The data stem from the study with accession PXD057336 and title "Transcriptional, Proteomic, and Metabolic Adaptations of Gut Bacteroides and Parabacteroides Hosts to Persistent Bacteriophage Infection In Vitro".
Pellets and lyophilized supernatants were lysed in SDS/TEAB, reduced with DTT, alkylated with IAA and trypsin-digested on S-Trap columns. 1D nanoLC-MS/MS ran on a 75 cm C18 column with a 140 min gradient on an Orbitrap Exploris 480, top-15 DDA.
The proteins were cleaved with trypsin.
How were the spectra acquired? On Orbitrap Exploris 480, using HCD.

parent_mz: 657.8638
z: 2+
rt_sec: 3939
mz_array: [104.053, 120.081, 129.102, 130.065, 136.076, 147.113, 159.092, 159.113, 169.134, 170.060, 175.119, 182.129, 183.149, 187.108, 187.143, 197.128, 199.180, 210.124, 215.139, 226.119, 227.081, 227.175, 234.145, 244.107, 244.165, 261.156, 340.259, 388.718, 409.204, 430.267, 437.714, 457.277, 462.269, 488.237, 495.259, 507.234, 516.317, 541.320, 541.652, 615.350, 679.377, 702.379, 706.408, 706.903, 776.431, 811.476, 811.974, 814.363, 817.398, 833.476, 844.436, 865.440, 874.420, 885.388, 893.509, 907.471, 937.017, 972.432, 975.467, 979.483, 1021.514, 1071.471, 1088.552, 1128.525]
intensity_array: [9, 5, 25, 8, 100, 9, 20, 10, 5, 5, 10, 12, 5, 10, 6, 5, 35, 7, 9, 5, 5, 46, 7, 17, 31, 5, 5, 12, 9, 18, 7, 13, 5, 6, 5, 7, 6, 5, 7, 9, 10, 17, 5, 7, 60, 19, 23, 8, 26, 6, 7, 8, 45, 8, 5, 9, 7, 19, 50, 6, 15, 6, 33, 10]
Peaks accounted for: 104.053 = immonium M, 175.119 = y1, 199.180 = a2, 227.175 = b2, 340.259 = b3, 409.204 = y7^2, 437.714 = y8^2, 488.237 = y9^2, 507.234 = y4, 817.398 = y7, 874.420 = y8, 975.467 = y9, 1088.552 = y10
Potential peptides:
  ILLTGPNVNSMR | 99%
PTMs: none; Calculated mass: 1313.7126 Da; Mass error: +0.4 ppm; Bond coverage: 6 of 11; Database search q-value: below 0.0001; Measured neutral mass: 1313.713 Da; Order taken from the database: P6-V8, N9-M11